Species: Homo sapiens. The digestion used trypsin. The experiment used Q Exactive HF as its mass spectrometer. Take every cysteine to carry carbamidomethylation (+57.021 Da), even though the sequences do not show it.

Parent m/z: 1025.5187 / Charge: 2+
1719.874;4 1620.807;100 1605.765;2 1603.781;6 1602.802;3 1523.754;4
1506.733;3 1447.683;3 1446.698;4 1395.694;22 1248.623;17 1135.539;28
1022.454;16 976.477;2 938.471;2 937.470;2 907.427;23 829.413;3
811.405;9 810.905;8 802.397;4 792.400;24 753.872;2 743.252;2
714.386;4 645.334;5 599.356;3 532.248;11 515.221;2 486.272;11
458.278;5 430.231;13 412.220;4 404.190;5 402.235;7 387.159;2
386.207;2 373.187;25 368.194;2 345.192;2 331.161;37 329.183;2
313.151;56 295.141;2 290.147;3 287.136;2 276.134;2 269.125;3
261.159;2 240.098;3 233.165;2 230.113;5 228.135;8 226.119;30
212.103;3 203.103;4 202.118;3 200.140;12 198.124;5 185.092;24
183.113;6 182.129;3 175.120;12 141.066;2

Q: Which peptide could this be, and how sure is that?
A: {"TTQVPQFILDDFIQNDR": "high, 99%"}

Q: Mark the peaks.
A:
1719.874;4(y14) 1620.807;100(y13) 1605.765;2(?) 1603.781;6(y13-NH3) 1602.802;3(y13-H2O) 1523.754;4(y12)
1506.733;3(y12-NH3) 1447.683;3(?) 1446.698;4(?) 1395.694;22(y11) 1248.623;17(y10) 1135.539;28(y9)
1022.454;16(y8) 976.477;2(?) 938.471;2(?) 937.470;2(?) 907.427;23(y7) 829.413;3(?)
811.405;9(y13(2+) 13C) 810.905;8(y13(2+)) 802.397;4(?) 792.400;24(y6) 753.872;2(y12-NH3(2+)) 743.252;2(?)
714.386;4(int. PQFILD) 645.334;5(y5) 599.356;3(int. PQFIL) 532.248;11(y4) 515.221;2(y4-NH3) 486.272;11(int. PQFI)
458.278;5(?) 430.231;13(b4) 412.220;4(b4-H2O) 404.190;5(y3) 402.235;7(a4) 387.159;2(y3-NH3)
386.207;2(?) 373.187;25(int. PQF) 368.194;2(?) 345.192;2(?) 331.161;37(b3) 329.183;2(int. TQV)
313.151;56(b3-H2O) 295.141;2(?) 290.147;3(y2) 287.136;2(?) 276.134;2(int. QF) 269.125;3(?)
261.159;2(int. FI) 240.098;3(?) 233.165;2(int. FI-CO) 230.113;5(int. TQ) 228.135;8(int. QV) 226.119;30(int. PQ)
212.103;3(int. TQ-H2O) 203.103;4(b2) 202.118;3(int. TQ-CO) 200.140;12(int. QV-CO) 198.124;5(int. PQ-CO) 185.092;24(b2-H2O)
183.113;6(?) 182.129;3(?) 175.120;12(y1) 141.066;2(?)